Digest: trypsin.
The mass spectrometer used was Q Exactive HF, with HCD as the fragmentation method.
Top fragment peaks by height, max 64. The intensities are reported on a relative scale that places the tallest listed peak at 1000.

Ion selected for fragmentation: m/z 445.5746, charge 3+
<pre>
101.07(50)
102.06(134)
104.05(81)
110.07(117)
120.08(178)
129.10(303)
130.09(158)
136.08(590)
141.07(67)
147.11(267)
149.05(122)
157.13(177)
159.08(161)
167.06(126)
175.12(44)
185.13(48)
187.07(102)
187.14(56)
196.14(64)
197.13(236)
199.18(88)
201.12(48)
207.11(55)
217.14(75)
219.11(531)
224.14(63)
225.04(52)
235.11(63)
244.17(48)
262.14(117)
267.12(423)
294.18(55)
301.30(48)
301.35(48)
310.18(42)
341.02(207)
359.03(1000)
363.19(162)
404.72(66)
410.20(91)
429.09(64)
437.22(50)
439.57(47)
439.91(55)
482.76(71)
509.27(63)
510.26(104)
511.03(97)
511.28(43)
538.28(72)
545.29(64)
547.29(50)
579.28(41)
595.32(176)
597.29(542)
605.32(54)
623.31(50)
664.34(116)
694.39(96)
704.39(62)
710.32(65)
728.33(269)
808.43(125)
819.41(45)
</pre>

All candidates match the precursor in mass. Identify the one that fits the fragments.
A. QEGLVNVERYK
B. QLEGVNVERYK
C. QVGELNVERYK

Chosen: B (QLEGVNVERYK). Ion matches (b and y): 6 for A, 8 for B and 6 for C.

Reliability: 0.99
What each peak is:
m/z 101.07: a1+
m/z 102.06: imm. E
m/z 129.10: y1-H2O+
m/z 130.09: y1-NH3+
m/z 136.08: imm. Y
m/z 147.11: y1+
m/z 224.14: b2-H2O+
m/z 310.18: y2+
m/z 404.72: y6++
m/z 410.20: b4-H2O+
m/z 439.57: precursor-H2O+++
m/z 439.91: precursor-H2O+++ isotope
m/z 482.76: y8++
m/z 509.27: b5-H2O+
m/z 510.26: b5-NH3+
m/z 538.28: y9-H2O++
m/z 547.29: y9++
m/z 595.32: y4+
m/z 623.31: b6-H2O+
m/z 694.39: y5+
m/z 808.43: y6+